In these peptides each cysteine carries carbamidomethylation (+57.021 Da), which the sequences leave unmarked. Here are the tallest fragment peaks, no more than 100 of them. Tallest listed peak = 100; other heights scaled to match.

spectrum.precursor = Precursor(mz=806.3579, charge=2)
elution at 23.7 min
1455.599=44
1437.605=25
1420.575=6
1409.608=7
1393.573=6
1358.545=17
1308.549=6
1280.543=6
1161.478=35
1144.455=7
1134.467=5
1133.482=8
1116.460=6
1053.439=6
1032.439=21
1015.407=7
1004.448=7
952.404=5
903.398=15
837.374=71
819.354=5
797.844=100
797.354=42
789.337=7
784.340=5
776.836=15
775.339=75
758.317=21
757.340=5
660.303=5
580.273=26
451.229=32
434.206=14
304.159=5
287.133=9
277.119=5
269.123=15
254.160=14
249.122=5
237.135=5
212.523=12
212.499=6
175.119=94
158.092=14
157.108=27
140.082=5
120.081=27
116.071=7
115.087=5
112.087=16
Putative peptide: RPASM(+15.99)TDQEEFER [99%]
Modifications: oxidation on M5
Formula: C65H102N20O26S
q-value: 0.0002
Protein: Glutamate synthase [NADPH] large chain (SAMN04488557_0569, A0A1I7MWJ5)
Location: 168-180
Order taken from the database: A3-M5
Ion assignments:
112.087,Imm-R-NH3
120.081,Imm-F
157.108,y1-H2O
158.092,y1-NH3
175.119,y1
237.135,b2-NH3
249.122,internal EF-CO
254.160,b2
277.119,internal EF
287.133,y2-NH3
304.159,y2
434.206,y3-NH3
451.229,y3
580.273,y4
660.303,b6
757.340,b7-H2O
758.317,b7-NH3
775.339,b7
797.354,precursor-H2O++
797.844,precursor-NH3++
819.354,y6-H2O
837.374,y6
903.398,b8
952.404,y7
1004.448,a9
1015.407,b9-NH3
1032.439,b9
1053.439,y8
1133.482,a10
1144.455,b10-NH3
1161.478,b10
1308.549,b11
1358.545,y11
1420.575,b12-NH3
1437.605,b12
1455.599,y12

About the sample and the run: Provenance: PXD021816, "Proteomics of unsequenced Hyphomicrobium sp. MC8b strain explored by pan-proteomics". This one is from Hyphomicrobium sp. MC8b. Experimental condition: strain: MC8b; material: cells; medium: mineral minimal medium; time: exponential phase; genome: PRJEB40967. Enzyme used for proteolysis: trypsin. Instrument: Q Exactive HF.